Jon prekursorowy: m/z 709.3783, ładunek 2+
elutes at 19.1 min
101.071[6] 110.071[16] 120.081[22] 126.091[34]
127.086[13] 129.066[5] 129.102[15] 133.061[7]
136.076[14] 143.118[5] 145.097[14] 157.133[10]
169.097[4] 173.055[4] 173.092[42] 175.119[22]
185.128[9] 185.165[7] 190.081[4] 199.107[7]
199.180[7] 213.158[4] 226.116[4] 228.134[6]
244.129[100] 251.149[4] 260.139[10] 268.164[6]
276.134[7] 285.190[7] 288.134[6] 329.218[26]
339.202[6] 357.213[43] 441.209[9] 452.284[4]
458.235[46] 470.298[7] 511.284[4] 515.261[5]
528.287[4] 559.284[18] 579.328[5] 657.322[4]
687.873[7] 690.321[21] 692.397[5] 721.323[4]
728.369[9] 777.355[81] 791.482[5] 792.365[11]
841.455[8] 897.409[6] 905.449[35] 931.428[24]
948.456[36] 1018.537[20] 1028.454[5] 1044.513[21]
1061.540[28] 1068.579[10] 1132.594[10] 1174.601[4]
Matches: {"TAAIIK(+43.01)SMTPGER": "90%"}
Modified residues: carbamylation on K6; Monoisotopic mass: 1416.7395 Da; Intensity explained: 62%; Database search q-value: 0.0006; Protein match: Signal recognition particle protein (ffh, O69874); Location: 413-425; Neutral mass: 1416.742 Da; Order not shown by the fragments: T1-A2, P10-E12
Peak assignments: 145.10: a2, 157.13: internal AI-28, 173.09: b2, 175.12: y1, 185.13: internal AI, 199.11: internal TP, 226.12: b3-18, 244.13: b3, 285.19: internal IK(+43.01), 329.22: a4, 339.20: b4-18, 357.21: b4, 441.21: y4-17, 452.28: b5-18, 458.24: y4, 470.30: b5, 559.28: y5, 690.32: y6, 777.36: y7, 841.46: b8-18, 931.43: y8-17, 948.46: y8, 1044.51: y9-17, 1061.54: y9

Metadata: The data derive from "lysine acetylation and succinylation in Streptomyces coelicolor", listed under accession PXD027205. The sample is from Streptomyces coelicolor. Sample details: strain: M145; material: mycelium cells; medium: TSB with 50 mM glucose; time: log phase, 2 days. Protease: trypsin. Instrument and fragmentation method: Q Exactive HF-X, HCD.